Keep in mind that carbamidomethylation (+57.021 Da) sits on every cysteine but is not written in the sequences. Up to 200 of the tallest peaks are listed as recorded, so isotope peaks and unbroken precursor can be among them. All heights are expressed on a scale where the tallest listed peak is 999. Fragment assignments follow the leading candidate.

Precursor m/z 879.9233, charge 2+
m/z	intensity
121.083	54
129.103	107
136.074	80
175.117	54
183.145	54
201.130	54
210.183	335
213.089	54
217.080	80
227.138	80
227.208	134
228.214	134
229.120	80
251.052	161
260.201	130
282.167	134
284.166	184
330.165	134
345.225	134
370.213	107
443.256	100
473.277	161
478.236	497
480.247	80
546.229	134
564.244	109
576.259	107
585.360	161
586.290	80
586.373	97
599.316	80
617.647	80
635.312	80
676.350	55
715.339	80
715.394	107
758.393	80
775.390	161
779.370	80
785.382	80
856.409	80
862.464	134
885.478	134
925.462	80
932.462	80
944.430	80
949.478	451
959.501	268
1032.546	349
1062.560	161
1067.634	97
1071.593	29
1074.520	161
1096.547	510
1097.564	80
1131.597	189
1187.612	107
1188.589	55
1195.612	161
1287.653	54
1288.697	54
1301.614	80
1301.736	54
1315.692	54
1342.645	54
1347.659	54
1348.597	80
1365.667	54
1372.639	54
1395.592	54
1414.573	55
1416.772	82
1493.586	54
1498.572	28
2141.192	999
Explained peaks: y1 175.117; b2 217.080; b3 330.165; y3 345.225; y4 473.277; b5-H2O 546.229; b5 564.244; y5 586.373; y12²⁺ 715.339; y6 715.394; y8-CH4SO 885.478; y8-NH3 932.462; y8 949.478; y9-CH4SO 1032.546; y9 1096.547; y10 1195.612; y11 1342.645
Best candidate: TDISM[Oxidation]VFSM[Oxidation]ELQLGR
Posterior probability: 99%
Formula: C74H123N19O26S2
Calculated mass: 1757.8328 Da
Precursor mass error: -0.4 ppm
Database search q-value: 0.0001
Measured neutral mass: 1757.832 Da
Stretches of unproven order: T1-D2, S8-M9, L13-G14

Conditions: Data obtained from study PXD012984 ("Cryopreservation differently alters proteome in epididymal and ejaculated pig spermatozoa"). Sample from Sus scrofa domesticus. Sample conditions: material: spermatozoa. The protease used was trypsin. Data were collected on TripleTOF 5600.